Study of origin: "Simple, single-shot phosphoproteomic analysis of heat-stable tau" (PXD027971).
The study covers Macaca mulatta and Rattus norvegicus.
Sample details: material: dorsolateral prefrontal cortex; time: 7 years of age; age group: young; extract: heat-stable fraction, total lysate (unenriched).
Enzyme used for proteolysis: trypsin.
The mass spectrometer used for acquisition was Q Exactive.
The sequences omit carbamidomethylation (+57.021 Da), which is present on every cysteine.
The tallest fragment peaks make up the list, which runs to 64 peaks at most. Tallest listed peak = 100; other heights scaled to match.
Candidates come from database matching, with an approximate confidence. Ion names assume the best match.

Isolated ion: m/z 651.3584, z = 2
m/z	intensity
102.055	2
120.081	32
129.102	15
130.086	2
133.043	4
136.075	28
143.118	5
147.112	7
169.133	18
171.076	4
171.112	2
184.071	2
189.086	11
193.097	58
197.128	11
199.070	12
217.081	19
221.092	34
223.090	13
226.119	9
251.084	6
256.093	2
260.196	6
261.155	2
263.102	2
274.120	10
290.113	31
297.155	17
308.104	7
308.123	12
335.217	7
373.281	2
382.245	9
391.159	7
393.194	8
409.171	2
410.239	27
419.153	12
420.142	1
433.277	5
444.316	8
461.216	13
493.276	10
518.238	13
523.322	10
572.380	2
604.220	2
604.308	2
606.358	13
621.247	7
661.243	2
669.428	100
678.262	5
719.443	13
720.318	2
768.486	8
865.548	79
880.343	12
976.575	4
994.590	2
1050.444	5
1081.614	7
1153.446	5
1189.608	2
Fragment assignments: 147.112 [y1 +K], 260.196 [y2 +L], 373.281 [y3 +I], 444.316 [y4 +A], 572.380 [y5 +Q], 669.428 [y6 +P], 335.217 [y6^2+], 865.548 [y8 +PV], 433.277 [y8^2+], 994.590 [y9 +E], 1081.614 [y10 +S], 221.092 [b2 +GY], 308.123 [b3 +S], 129.102 [y1-18], 130.086 [y1-17], 976.575 [y9-18], 290.113 [b3-18], 419.153 [b4-18], 193.097 [a2], 169.133 [internal PV-28], 189.086 [internal SE-28], 197.128 [internal PV], 199.070 [internal SE-18], 217.081 [internal SE], 226.119 [internal PQ], 297.155 [internal PQA], 410.239 [internal PQAI], 493.276 [internal PVPQA], 523.322 [internal PQAIL], 606.358 [internal PVPQAI], 102.055 [immonium E], 136.075 [immonium Y]
Suggested sequence: GYSEPVPQAILK
Confidence: 99%
Mods: none | Formula: C60H96N14O18 | Calculated mass: 1300.7027 Da | Mass error: -0.3 ppm | Bond coverage: 9 of 11 | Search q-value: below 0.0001 | Measured neutral mass: 1300.702 Da | Stretches of unproven order: G1-Y2, P5-V6